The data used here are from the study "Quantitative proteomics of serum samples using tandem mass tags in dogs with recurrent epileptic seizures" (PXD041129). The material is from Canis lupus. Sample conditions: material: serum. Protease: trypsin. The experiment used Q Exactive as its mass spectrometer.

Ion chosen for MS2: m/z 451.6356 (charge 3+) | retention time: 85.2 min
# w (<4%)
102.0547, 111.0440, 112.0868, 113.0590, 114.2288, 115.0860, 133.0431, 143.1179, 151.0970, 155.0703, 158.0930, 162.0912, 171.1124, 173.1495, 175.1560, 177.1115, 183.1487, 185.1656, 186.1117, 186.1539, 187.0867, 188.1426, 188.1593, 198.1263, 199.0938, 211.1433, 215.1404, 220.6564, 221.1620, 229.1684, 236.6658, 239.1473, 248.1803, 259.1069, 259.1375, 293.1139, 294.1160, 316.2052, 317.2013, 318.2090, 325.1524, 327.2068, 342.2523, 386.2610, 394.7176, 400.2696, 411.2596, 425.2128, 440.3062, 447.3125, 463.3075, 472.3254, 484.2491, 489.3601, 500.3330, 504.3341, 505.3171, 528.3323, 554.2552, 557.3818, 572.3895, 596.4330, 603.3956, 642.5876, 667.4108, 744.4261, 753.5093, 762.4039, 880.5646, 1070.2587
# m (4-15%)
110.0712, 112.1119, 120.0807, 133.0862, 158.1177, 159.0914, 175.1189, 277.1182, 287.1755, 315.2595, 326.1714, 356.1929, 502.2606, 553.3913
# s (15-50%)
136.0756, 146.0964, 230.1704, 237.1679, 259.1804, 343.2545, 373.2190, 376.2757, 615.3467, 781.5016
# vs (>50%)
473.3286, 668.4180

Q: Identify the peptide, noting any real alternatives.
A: (tmt)-IPLDLVPK(tmt) 99%

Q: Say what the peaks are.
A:
  473.3286 y2
  668.4180 b4
  376.2757 y1
  237.1679 y2++
  230.1704 intact tag
  343.2545 b1
  781.5016 b5
  315.2595 a1
  326.1714 internal PLD
  553.3913 b3
  880.5646 b6
  753.5093 a5
  211.1433 internal PL
  183.1487 internal PL-CO
  440.3062 b2

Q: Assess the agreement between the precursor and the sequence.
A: The expected m/z is 451.6354, making the error +0.4 ppm.

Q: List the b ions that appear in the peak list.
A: b1, b2, b3, b4, b5 and b6.

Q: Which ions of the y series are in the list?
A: y1 and y2.

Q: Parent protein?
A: Complement C5 (C5, A0A8I3NVC1), residues 963 to 970; it is shared, with other genes numbering 1.